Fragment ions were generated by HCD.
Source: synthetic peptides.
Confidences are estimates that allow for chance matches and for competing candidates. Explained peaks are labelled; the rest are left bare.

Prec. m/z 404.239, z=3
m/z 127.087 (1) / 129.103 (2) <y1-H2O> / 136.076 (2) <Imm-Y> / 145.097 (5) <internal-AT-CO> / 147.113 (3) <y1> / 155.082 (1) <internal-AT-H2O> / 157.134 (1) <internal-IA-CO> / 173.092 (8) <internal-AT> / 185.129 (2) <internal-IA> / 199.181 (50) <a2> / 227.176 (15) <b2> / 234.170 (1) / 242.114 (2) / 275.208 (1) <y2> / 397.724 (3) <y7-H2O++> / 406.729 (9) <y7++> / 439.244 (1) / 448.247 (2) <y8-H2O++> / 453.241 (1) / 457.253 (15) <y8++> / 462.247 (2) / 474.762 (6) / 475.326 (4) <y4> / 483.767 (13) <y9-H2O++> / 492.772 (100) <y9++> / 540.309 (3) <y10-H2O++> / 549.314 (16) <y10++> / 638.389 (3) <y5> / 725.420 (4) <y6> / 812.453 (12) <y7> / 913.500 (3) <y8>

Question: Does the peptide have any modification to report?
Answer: Nope.

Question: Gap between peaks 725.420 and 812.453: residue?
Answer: The observed gap, 87.033, agrees with the residue mass of serine (S), 87.032.

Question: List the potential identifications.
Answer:
#1 LIATSSYSLKK (prob. 0.99)

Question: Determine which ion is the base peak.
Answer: m/z 492.772 is y9++: the last 9 residues (ATSSYSLKK), charge 2+.